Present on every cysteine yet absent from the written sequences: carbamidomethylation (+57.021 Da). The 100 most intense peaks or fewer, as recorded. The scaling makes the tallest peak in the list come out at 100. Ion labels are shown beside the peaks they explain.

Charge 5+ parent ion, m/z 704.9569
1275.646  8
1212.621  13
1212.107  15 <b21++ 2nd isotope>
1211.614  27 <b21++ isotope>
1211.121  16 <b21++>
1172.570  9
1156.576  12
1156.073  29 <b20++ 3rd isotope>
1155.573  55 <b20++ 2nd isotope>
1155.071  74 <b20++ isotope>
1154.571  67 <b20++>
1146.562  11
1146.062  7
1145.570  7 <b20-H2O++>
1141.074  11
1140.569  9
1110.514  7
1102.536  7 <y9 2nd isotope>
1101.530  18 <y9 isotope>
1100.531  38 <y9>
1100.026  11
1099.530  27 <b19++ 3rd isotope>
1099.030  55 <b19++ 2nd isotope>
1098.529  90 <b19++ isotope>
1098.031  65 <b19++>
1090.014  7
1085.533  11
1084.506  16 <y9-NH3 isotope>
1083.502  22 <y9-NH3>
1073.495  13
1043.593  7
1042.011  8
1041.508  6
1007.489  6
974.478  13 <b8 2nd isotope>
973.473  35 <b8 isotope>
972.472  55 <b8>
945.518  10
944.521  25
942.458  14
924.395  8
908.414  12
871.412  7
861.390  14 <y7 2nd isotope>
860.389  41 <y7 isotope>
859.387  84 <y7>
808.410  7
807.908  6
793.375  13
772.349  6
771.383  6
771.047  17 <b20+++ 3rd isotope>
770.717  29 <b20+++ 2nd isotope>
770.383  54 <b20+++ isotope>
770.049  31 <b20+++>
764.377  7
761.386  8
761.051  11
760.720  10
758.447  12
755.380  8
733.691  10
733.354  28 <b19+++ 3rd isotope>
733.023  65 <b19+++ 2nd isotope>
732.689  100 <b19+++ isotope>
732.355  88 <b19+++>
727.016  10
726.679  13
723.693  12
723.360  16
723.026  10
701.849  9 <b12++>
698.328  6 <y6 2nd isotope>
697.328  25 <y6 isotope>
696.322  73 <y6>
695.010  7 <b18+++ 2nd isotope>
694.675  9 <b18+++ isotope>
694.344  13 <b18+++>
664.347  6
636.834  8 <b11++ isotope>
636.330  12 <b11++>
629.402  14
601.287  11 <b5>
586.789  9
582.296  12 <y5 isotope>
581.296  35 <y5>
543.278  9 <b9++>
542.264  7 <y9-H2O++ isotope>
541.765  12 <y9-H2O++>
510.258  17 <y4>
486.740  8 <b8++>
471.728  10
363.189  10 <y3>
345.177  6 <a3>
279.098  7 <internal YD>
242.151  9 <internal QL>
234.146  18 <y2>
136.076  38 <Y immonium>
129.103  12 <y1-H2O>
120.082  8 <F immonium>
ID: DKEEVKNEISVMNQLDHANLIQLYDAFESK
Chance of being right: 0.99
Mods: none
Chemical formula: C153H242N40O53S
Error: +8.2 ppm
Matched intensity: 79%
Species: Homo sapiens
Precursor neutral mass: 3519.748 Da
Order taken from the database: D1-V5, K6-E8, S10-V11, N13-A18, Q22-L23, S29-K30

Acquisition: Organism(s): Homo sapiens. The sample was digested using trypsin. Fragmentation: HCD.